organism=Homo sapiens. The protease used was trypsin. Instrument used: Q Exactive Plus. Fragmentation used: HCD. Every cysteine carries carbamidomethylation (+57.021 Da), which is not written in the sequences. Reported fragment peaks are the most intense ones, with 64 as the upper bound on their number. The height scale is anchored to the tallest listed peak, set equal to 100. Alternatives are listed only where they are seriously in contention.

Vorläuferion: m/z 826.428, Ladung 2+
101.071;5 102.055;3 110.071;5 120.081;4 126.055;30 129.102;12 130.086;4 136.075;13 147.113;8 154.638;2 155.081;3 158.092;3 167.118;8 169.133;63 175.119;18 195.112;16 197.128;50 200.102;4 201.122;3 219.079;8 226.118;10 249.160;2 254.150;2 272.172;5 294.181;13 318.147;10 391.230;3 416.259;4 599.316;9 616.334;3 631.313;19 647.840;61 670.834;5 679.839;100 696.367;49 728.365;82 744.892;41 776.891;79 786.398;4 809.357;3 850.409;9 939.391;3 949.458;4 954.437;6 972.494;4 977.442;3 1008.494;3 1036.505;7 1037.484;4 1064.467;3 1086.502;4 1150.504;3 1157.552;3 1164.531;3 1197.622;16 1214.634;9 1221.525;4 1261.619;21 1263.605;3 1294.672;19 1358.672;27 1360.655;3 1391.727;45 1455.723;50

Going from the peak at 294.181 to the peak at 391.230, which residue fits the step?
The difference is 97.049, which corresponds to proline (P), residue mass 97.053.

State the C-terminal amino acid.
R (arginine).

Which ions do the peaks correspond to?
101.071,imm Q
102.055,imm E
158.092,y1-NH3+
167.118,internal-PP-CO
169.133,a2+
175.119,y1+
195.112,internal-PP
197.128,b2+
219.079,internal-M(ox)A
226.118,internal-PQ
294.181,b3+
391.230,b4+
416.259,y3+
599.316,b6-NH3+
631.313,y11++
647.840,y12-CH4SO++
670.834,y12-H2O++
679.839,y12++
696.367,y13-CH4SO++
728.365,y13++
744.892,y14-CH4SO++
776.891,y14++
850.409,y7+
1036.505,b10+
1197.622,y11-CH4SO+
1261.619,y11+
1294.672,y12-CH4SO+
1358.672,y12+
1391.727,y13-CH4SO+
1455.723,y13+

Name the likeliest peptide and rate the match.
VPPPPQSVSM(ox)AEQLR
Match confidence: confident
Next best: none